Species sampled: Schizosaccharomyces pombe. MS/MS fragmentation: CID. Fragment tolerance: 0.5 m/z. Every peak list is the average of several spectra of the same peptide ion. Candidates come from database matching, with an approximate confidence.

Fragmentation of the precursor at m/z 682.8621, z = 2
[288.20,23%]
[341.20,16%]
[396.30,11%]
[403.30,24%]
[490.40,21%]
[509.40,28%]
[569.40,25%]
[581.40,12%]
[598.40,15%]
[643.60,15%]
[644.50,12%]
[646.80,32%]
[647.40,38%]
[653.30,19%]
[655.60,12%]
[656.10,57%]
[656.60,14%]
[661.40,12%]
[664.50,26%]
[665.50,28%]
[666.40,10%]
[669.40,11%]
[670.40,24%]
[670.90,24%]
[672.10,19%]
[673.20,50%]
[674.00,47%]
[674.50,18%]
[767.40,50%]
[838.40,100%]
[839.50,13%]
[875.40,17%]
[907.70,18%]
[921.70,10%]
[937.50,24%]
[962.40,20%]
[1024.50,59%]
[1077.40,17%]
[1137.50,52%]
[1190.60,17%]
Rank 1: NILSVANYSDIR
Match probability: 99%
Calculated mass: 1363.7096 Da
Share of listed intensity explained: 53%
Cleavages seen: 10 of 11
Source protein: mRNA cleavage and polyadenylation specificity factor complex subunit pta1 (pta1, Q10222)
Order taken from the database: N1-I2
Peak annotations:
288.20,y2
341.20,b3
403.30,y3
490.40,y4
509.40,b5-H2O
569.40,y10²⁺
581.40,b6-NH3
598.40,b6
653.30,y5
767.40,y6
838.40,y7
839.50,y7+i
875.40,b8
937.50,y8
962.40,b9
1024.50,y9
1077.40,b10
1137.50,y10
1190.60,b11